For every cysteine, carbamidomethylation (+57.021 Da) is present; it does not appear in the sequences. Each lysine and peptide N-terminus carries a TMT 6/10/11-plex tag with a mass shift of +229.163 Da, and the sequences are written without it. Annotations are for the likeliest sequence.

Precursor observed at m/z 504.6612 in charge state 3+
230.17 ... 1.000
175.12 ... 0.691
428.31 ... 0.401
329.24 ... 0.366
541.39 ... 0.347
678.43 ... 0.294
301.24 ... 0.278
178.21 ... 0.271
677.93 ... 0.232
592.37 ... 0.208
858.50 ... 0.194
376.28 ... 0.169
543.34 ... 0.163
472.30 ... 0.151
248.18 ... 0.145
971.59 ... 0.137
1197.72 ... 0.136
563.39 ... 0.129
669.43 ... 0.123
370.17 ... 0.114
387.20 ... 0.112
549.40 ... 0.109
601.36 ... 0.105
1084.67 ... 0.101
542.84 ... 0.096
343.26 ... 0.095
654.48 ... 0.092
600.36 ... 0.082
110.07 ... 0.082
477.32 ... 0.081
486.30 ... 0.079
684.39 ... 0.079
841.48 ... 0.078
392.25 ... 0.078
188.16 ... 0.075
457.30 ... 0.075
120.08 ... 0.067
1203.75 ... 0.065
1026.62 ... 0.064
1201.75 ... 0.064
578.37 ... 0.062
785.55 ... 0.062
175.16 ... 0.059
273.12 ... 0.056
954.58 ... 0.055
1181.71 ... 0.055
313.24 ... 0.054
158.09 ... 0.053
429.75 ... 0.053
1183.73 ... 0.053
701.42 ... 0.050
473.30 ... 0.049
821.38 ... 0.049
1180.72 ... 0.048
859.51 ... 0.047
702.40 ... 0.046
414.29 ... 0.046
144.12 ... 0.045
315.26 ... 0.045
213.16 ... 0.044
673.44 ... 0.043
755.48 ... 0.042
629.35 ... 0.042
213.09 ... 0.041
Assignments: 175.12 = y1 +R, 387.20 = y3 +PD, 858.50 = y6 +GGK, 429.75 = y6 2+, 971.59 = y7 +I, 486.30 = y7 2+, 1084.67 = y8 +L, 542.84 = y8 2+, 1183.73 = y9 +V, 592.37 = y9 2+, 329.24 = b1 +V, 428.31 = b2 +V, 541.39 = b3 +L, 654.48 = b4 +I, 563.39 = b7 2+ +GGK, 669.43 = b9 2+ +PD, 158.09 = y1-NH3, 273.12 = y2-NH3, 370.17 = y3-NH3, 841.48 = y6-NH3, 301.24 = a1, 213.09 = int PD, 213.16 = int VL, 230.17 = cleaved tag
Plausible peptides: {"VVLIGGKPDR": "99%"}
PTMs: only the fixed ones; Molecular formula: C63[13C]8H124N16[15N]2O17; Theoretical neutral mass: 1510.9601 Da; Backbone bonds with an ion: 6 of 9; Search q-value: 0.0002; From protein: Heterogeneous nuclear ribonucleoprotein K (Hnrnpk, P61979); Position in protein: 192-201; Taxon: Mus musculus; Stretches of unproven order: G5-K7, P8-D9

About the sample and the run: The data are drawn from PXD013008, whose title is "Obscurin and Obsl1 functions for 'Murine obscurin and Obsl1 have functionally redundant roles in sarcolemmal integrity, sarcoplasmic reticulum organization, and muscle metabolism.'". The sample was taken from Mus musculus. The sample: run type: fraction series; material: soleus muscle. Proteolytic enzyme: trypsin. Note that the data were acquired on LTQ Orbitrap Elite with HCD fragmentation.